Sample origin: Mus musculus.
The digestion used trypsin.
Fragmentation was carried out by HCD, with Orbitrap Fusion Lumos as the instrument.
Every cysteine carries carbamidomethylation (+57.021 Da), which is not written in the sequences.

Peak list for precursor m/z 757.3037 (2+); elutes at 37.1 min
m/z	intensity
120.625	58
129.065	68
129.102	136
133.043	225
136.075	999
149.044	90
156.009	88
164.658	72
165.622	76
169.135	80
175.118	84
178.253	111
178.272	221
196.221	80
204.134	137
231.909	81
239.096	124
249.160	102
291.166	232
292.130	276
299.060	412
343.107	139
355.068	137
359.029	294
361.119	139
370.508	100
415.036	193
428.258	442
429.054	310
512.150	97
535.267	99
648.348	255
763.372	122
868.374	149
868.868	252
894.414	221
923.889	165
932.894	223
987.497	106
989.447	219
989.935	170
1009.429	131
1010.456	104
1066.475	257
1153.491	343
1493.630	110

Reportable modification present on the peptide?
No modifications to list.

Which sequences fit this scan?
EACSGDMDGYPGVR - 99%

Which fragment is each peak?
C(cam) immonium at 133.043, Y immonium at 136.075, y1 at 175.118, b3-H2O at 343.107, b3 at 361.119, y4 at 428.258, y6 at 648.348, y7 at 763.372, y8 at 894.414, y9 at 1009.429, y10 at 1066.475, y11 at 1153.491

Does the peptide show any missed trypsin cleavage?
No site was missed.